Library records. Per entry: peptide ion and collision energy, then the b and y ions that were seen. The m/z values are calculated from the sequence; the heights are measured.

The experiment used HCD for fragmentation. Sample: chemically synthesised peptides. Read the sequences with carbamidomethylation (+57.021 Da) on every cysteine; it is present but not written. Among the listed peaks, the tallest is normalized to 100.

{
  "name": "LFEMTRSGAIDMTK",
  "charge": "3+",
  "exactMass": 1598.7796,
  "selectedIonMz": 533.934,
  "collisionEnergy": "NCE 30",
  "mzs": [147.1128, 248.1605, 261.1598, 379.2010, 390.2024, 489.7555, 494.2279, 540.2793, 605.7996, 607.3120, 670.3209, 727.3444, 743.8550, 822.4026, 993.4822],
  "intensities": [14, 14, 14, 12, 2, 1, 6, 6, 28, 3, 100, 1, 60, 2, 2],
  "ion": ["y(1)", "y(2)", "b(2)", "y(3)", "b(3)", "y(9)++", "y(4)", "y(10)++", "y(11)++", "y(5)", "y(12)++", "b(13)++", "y(13)++", "y(8)", "b(9)"]
}

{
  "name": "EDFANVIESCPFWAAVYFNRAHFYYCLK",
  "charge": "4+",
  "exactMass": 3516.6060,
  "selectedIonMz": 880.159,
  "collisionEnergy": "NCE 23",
  "mzs": [147.1128, 245.0768, 392.1452, 463.1823, 577.2253, 676.2937, 759.8692, 785.0507, 789.3777, 838.3942, 841.4008, 867.4049, 890.9351, 910.4191, 926.4536, 948.1138, 961.9722, 981.1366, 1055.0118, 1128.5460, 1177.0724, 1257.0878, 1300.6038, 1365.1250],
  "intensities": [5, 24, 30, 17, 27, 58, 8, 29, 16, 27, 18, 48, 11, 44, 35, 100, 40, 17, 23, 10, 65, 10, 18, 16],
  "ion": ["y(1)", "b(2)", "b(3)", "b(4)", "b(5)", "b(6)", "y(11)++", "y(18)+++", "b(7)", "y(19)+++", "y(12)++", "y(20)+++", "y(13)++", "y(21)+++", "y(14)++", "y(22)+++", "y(15)++", "y(23)+++", "y(16)++", "y(17)++", "y(18)++", "y(19)++", "y(20)++", "y(21)++"]
}

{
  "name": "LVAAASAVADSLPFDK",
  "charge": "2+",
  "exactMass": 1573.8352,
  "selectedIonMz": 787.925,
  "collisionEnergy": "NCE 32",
  "mzs": [147.1128, 213.1598, 262.1397, 284.1969, 355.2340, 409.2082, 426.2711, 506.2609, 706.3770, 892.4411, 991.5095, 1062.5466, 1149.5786, 1220.6157, 1291.6528, 1362.6899],
  "intensities": [24, 35, 10, 38, 12, 8, 7, 100, 21, 31, 26, 16, 29, 13, 11, 19],
  "ion": ["y(1)", "b(2)", "y(2)", "b(3)", "b(4)", "y(3)", "b(5)", "y(4)", "y(6)", "y(8)", "y(9)", "y(10)", "y(11)", "y(12)", "y(13)", "y(14)"]
}

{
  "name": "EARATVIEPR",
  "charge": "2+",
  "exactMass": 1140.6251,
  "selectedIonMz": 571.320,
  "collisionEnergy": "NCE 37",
  "mzs": [175.1190, 201.0870, 272.1717, 357.1881, 401.2143, 506.7986, 514.2984, 613.3668, 628.3413, 714.4145, 741.4254, 785.4516, 870.4680],
  "intensities": [42, 2, 100, 5, 2, 20, 5, 5, 6, 11, 14, 10, 46],
  "ion": ["y(1)", "b(2)", "y(2)", "b(3)", "y(3)", "y(9)++", "y(4)", "y(5)", "b(6)", "y(6)", "b(7)", "y(7)", "b(8)"]
}

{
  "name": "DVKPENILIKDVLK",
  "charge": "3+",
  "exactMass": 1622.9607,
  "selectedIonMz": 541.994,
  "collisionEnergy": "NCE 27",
  "mzs": [147.1128, 215.1026, 260.1969, 285.1501, 301.6972, 342.1716, 343.1976, 358.2393, 359.2653, 398.7136, 414.7813, 440.2504, 455.2556, 474.2922, 511.7977, 528.3448, 569.2930, 575.8452, 592.8661, 602.3872, 633.3586, 641.3925, 682.8928, 683.3359, 705.4399, 715.4713, 739.4349, 754.9742, 796.4199, 828.5553, 909.5040, 941.6394, 1022.5881, 1055.6823, 1150.6830, 1184.7249, 1281.7777],
  "intensities": [18, 8, 4, 1, 1, 3, 3, 5, 9, 4, 8, 1, 2, 7, 1, 4, 1, 3, 2, 14, 13, 100, 5, 16, 25, 24, 3, 1, 14, 12, 4, 1, 4, 1, 1, 1, 1],
  "ion": ["y(1)", "b(2)", "y(2)", "b(5)++", "y(5)++", "b(6)++", "b(3)", "y(6)++", "y(3)", "b(7)++", "y(7)++", "b(4)", "b(8)++", "y(4)", "b(9)++", "y(9)++", "b(5)", "b(10)++", "y(10)++", "y(5)", "b(11)++", "y(11)++", "b(12)++", "b(6)", "y(12)++", "y(6)", "b(13)++", "y(13)++", "b(7)", "y(7)", "b(8)", "y(8)", "b(9)", "y(9)", "b(10)", "y(10)", "y(11)"]
}

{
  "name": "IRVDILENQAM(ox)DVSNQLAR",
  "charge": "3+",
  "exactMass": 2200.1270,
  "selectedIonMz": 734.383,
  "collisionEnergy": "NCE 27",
  "mzs": [175.1190, 246.1561, 270.1924, 344.6905, 355.7316, 359.2401, 369.2609, 394.2247, 420.2529, 477.2744, 484.2878, 487.2987, 525.2559, 541.3036, 560.7744, 576.8222, 597.3719, 601.3416, 624.8037, 650.3399, 681.8251, 688.3737, 707.8534, 710.4559, 757.3876, 787.4421, 800.9036, 802.8885, 839.4985, 857.9250, 902.4690, 921.9543, 953.5414, 978.4964, 1049.5044, 1081.6000, 1120.5415, 1152.6372, 1248.6001, 1299.6726, 1414.6995],
  "intensities": [14, 17, 3, 1, 2, 12, 1, 1, 5, 13, 12, 8, 11, 29, 8, 20, 29, 18, 4, 6, 4, 100, 16, 44, 2, 27, 1, 1, 44, 2, 46, 3, 23, 2, 43, 20, 23, 15, 2, 3, 3],
  "ion": ["y(1)", "y(2)", "b(2)", "y(6)++", "b(6)++", "y(3)", "b(3)", "y(7)++", "b(7)++", "b(8)++", "b(4)", "y(4)", "y(9)++", "b(9)++", "y(10)++", "b(10)++", "b(5)", "y(5)", "y(11)++", "b(11)++", "y(12)++", "y(6)", "b(12)++", "b(6)", "b(13)++", "y(7)", "b(14)++", "y(14)++", "b(7)", "b(15)++", "y(8)", "b(16)++", "b(8)", "b(17)++", "y(9)", "b(9)", "y(10)", "b(10)", "y(11)", "b(11)", "b(12)"]
}

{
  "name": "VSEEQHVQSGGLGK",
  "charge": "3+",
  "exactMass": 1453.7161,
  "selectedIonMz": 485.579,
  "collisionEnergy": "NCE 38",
  "mzs": [147.1128, 159.1128, 187.1077, 204.1343, 317.2183, 374.2398, 431.2613, 441.7432, 505.7725, 518.2933, 570.2938, 626.3018, 634.8151, 646.3519, 678.3311, 710.3104, 745.4203, 882.4792, 1010.5378, 1139.5803],
  "intensities": [40, 53, 37, 100, 18, 16, 25, 35, 5, 58, 9, 12, 8, 47, 48, 28, 60, 46, 6, 5],
  "ion": ["y(1)", "y(3)++", "b(2)", "y(2)", "y(3)", "y(4)", "y(5)", "y(9)++", "y(10)++", "y(6)", "y(11)++", "b(12)++", "y(12)++", "y(7)", "y(13)++", "b(6)", "y(8)", "y(9)", "y(10)", "y(11)"]
}

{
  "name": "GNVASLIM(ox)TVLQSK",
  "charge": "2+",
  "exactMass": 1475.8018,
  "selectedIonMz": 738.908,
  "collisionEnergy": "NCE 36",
  "mzs": [147.1128, 172.0717, 234.1448, 271.1401, 342.1772, 362.2034, 429.2092, 468.2652, 475.2875, 542.2933, 574.3559, 675.4036, 822.4390, 935.5230, 1048.6071, 1135.6392, 1206.6763],
  "intensities": [11, 100, 27, 58, 8, 16, 2, 2, 42, 2, 16, 22, 25, 17, 6, 13, 10],
  "ion": ["y(1)", "b(2)", "y(2)", "b(3)", "b(4)", "y(3)", "b(5)", "y(8)++", "y(4)", "b(6)", "y(5)", "y(6)", "y(7)", "y(8)", "y(9)", "y(10)", "y(11)"]
}

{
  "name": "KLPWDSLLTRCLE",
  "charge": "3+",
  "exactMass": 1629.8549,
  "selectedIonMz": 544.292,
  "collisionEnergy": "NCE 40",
  "mzs": [148.0604, 242.1863, 261.1445, 339.2391, 421.1751, 525.3184, 577.2762, 640.3453, 678.3239, 727.3774, 791.4080, 840.4614, 904.4921, 991.5241, 1106.5510],
  "intensities": [43, 9, 25, 2, 5, 5, 20, 11, 100, 20, 79, 10, 7, 4, 3],
  "ion": ["y(1)", "b(2)", "y(2)", "b(3)", "y(3)", "b(4)", "y(4)", "b(5)", "y(5)", "b(6)", "y(6)", "b(7)", "y(7)", "y(8)", "y(9)"]
}

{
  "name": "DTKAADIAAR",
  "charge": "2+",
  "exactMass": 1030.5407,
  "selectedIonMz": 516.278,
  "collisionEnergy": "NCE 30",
  "mzs": [175.1190, 217.0819, 273.1557, 317.1932, 345.1768, 408.2403, 416.2140, 430.2773, 458.7642, 487.2511, 545.3042, 602.2780, 616.3413, 687.3784, 815.4734],
  "intensities": [11, 5, 4, 5, 4, 62, 16, 20, 66, 7, 13, 12, 54, 100, 13],
  "ion": ["y(1)", "b(2)", "y(5)++", "y(3)", "b(3)", "y(8)++", "b(4)", "y(4)", "y(9)++", "b(5)", "y(5)", "b(6)", "y(6)", "y(7)", "y(8)"]
}